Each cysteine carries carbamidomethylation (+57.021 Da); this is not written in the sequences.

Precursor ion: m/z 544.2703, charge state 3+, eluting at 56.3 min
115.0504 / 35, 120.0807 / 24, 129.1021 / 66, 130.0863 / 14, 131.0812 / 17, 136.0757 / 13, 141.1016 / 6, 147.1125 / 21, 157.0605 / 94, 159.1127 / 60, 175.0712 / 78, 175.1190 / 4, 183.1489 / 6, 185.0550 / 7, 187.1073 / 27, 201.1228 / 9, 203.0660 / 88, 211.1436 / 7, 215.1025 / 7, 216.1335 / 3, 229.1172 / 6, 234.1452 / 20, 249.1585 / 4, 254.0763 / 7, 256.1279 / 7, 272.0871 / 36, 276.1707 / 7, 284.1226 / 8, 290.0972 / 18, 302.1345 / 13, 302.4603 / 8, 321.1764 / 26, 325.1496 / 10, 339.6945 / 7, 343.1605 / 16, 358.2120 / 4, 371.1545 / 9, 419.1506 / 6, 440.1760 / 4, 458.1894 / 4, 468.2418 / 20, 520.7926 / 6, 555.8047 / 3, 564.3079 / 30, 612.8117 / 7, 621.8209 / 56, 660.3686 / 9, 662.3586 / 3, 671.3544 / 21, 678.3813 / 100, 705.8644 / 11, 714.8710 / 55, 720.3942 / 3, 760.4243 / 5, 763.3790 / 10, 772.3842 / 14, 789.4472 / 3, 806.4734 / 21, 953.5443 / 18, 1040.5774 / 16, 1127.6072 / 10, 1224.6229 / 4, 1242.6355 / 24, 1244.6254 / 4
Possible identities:
- SDSVDSSFKPLFSSK | 99%
PTMs: none
Molecular formula: C72H111N17O26
Calculated monoisotopic mass: 1629.7886 Da
Precursor error: +0.3 ppm
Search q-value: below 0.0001
Protein match: ATP-citrate synthase (100119651, A0A7M7H182)
Taxon: Nasonia vitripennis
Peaks accounted for: {"147.1125": "y1", "234.1452": "y2", "321.1764": "y3", "468.2418": "y4", "678.3813": "y6", "339.6945": "y6 2+", "806.4734": "y7", "953.5443": "y8", "1040.5774": "y9", "520.7926": "y9 2+", "1127.6072": "y10", "564.3079": "y10 2+", "1242.6355": "y11", "621.8209": "y11 2+", "671.3544": "y12 2+", "714.8710": "y13 2+", "772.3842": "y14 2+", "203.0660": "b2", "290.0972": "b3", "129.1021": "y1-H2O", "130.0863": "y1-NH3", "216.1335": "y2-H2O", "660.3686": "y6-H2O", "789.4472": "y7-NH3", "1224.6229": "y11-H2O", "612.8117": "y11-H2O 2+", "705.8644": "y13-H2O 2+", "763.3790": "y14-H2O 2+", "185.0550": "b2-H2O", "272.0871": "b3-H2O", "371.1545": "b4-H2O", "175.0712": "a2", "159.1127": "SV-CO internal", "183.1489": "PL-CO internal", "187.1073": "SV internal", "211.1436": "PL internal", "215.1025": "VD internal", "276.1707": "FK internal", "284.1226": "DSV-H2O internal", "302.1345": "DSV internal", "358.2120": "PLF internal", "120.0807": "imm. F"}

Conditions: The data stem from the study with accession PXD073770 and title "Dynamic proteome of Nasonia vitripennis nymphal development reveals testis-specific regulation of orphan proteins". Species: Nasonia vitripennis. Proteins were digested with trypsin. For these measurements the instrument was Q Exactive HF.